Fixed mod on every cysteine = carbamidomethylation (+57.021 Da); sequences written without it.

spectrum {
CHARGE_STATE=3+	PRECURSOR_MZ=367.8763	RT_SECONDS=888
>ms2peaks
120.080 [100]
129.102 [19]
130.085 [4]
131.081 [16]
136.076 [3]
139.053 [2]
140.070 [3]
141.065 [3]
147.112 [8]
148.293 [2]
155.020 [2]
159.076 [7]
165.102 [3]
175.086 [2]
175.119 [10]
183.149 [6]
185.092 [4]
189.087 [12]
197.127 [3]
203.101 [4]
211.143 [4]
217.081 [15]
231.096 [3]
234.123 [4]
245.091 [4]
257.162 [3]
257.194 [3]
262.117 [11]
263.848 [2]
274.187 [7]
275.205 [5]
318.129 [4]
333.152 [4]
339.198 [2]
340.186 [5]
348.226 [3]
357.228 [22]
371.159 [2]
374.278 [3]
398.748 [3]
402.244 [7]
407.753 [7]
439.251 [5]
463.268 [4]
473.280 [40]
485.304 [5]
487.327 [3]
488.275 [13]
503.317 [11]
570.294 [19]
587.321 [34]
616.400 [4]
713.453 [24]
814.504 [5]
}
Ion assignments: 147.112 is y1 +K | 275.205 is y2 +K | 374.278 is y3 +V | 503.317 is y4 +E | 616.400 is y5 +I | 713.453 is y6 +P | 357.228 is y6++ | 814.504 is y7 +T | 407.753 is y7++ | 159.076 is b2 +AS | 129.102 is y1-H2O | 130.085 is y1-NH3 | 257.194 is y2-H2O | 485.304 is y4-H2O | 348.226 is y6-H2O++ | 398.748 is y7-H2O++ | 463.268 is y8-H2O++ | 141.065 is b2-H2O | 371.159 is b4-H2O | 131.081 is a2 | 318.129 is int(SET) | 340.186 is int(PIE) | 439.251 is int(PIEV)
Peptide candidates:
1. ASETPIEVKK, 99%
PTMs: none
Backbone bonds with an ion: 8 of 9
From protein: Uncharacterized protein F44E2.8 (F44E2.8, P34438)
Observed mass: 1100.607 Da

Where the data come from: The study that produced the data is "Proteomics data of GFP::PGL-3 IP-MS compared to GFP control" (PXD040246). Source organism: Caenorhabditis elegans. Recorded for this sample: material: embryos; treatment: heat stress (26 °C); extract: GFP-Trap immunoprecipitation. Enzyme used for proteolysis: trypsin. Recorded with HCD fragmentation (instrument: Orbitrap Exploris 480).